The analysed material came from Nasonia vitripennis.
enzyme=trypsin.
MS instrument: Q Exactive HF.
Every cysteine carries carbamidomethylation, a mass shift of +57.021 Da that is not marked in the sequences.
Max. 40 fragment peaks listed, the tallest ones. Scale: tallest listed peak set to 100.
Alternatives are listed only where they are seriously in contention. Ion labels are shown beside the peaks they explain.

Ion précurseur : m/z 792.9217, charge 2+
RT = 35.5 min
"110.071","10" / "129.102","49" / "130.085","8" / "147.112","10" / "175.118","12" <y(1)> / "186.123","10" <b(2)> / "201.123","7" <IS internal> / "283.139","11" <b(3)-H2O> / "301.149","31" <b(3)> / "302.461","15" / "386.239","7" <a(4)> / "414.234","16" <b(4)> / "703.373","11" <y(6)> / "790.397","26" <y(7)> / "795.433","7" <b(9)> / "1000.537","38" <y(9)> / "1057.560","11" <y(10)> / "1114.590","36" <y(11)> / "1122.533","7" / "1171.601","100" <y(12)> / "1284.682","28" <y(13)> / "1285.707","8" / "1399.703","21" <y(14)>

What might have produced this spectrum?
GKDIGGGPISSAQLER
Conf.: 0.99

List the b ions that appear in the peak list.
b2, b3, b4 and b9.

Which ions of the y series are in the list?
y1, y6, y7, y9, y10, y11, y12, y13 and y14.

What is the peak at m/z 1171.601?
At m/z 1171.601 the ion is y(12), which denotes the last 12 residues (GGGPISSAQLER), charge 1+.